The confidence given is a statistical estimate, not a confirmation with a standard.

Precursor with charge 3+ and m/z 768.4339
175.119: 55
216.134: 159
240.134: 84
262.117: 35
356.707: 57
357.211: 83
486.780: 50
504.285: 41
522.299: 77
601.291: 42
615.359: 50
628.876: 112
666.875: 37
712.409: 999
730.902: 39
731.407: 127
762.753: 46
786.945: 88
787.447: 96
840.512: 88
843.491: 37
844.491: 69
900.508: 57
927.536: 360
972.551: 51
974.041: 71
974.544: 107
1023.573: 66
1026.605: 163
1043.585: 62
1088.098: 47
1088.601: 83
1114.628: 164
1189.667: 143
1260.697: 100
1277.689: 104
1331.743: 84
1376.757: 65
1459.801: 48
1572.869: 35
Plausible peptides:
  KEVFNILQAAYVSKPGAQLAR [99%]
Modified residues: none; Cleavages seen: 16 of 20; Source protein: Hepatocyte growth factor receptor (MET, P08581); Location: 311-331; Protein's organism: Homo sapiens; Neutral mass: 2302.280 Da; Order not shown by the fragments: G16-A20
Annotation: 175.119 [y1], 216.134 [int. SK], 240.134 [b2-H2O], 262.117 [int. FN], 356.707 [y7²⁺], 357.211 [b3], 486.780 [b8²⁺], 504.285 [b4], 522.299 [b9²⁺], 601.291 [b5-NH3], 615.359 [y6], 712.409 [y7], 731.407 [b6], 762.753 [precursor-NH3³⁺], 786.945 [y15²⁺], 787.447 [b14-H2O²⁺], 840.512 [y8], 843.491 [y16²⁺], 844.491 [b7], 900.508 [y17²⁺], 927.536 [y9], 972.551 [b8], 974.041 [y18²⁺], 974.544 [y18²⁺ iso1], 1023.573 [y19²⁺], 1026.605 [y10], 1043.585 [b9], 1088.098 [y20²⁺], 1088.601 [y20²⁺ iso1], 1114.628 [b10], 1189.667 [y11], 1260.697 [y12], 1277.689 [b11], 1331.743 [y13], 1376.757 [b12], 1459.801 [y14], 1572.869 [y15]

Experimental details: This one is from Homo sapiens. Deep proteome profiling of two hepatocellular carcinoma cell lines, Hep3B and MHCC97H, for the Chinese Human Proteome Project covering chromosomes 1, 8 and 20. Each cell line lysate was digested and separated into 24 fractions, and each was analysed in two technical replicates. Experimental condition: run type: fraction series; strain: MHCC97H; material: cells; health: hepatocellular carcinoma; method: Q Exactive, data-dependent LC-MS/MS; fraction: fraction 19. Precursors were fragmented using HCD.